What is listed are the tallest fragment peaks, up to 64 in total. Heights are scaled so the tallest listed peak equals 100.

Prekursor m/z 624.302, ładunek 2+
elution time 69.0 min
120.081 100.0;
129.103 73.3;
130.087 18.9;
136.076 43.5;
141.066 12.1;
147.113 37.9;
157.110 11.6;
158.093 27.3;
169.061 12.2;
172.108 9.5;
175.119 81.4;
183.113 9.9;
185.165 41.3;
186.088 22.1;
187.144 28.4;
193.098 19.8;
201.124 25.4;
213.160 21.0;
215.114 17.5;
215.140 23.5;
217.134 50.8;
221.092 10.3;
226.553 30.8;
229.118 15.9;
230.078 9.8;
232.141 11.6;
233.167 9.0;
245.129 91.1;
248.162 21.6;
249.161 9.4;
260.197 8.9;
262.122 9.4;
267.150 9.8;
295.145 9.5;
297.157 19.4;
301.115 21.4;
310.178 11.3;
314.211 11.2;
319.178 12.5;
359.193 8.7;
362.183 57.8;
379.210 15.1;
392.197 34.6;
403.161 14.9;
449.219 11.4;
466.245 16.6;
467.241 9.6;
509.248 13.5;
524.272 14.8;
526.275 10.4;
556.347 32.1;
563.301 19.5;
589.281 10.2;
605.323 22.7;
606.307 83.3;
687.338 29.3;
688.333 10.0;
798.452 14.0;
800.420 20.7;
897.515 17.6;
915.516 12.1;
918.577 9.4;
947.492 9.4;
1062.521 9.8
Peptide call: ANDFIYFETK
Confidence in the match: secure
Modifications: none
Calculated mass: 1246.5870 Da
Bond coverage: 7 of 9
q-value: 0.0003
Protein match: Uncharacterized protein (Ferpe_0003, H9U9H3)
Residues whose order the peaks leave open: A1-N2, F7-E8
Assignments: 147.113 [y1]; 248.162 [y2]; 524.272 [y4]; 687.338 [y5]; 800.420 [y6]; 947.492 [y7]; 1062.521 [y8]; 186.088 [b2]; 301.115 [b3]; 129.103 [y1-H2O]; 130.087 [y1-NH3]; 359.193 [y3-H2O]; 392.197 [y6-NH3 2+]; 169.061 [b2-NH3]; 158.093 [a2]; 120.081 [imm F]; 136.076 [imm Y]

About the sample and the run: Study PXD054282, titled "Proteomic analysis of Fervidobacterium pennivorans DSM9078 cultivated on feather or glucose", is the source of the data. Sample origin: Fervidobacterium pennivorans DSM 9078. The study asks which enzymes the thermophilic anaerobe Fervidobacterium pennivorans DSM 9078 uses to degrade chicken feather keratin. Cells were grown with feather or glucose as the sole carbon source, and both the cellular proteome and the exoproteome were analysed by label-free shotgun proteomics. The protease used was trypsin. Instrument used: Orbitrap Exploris 480.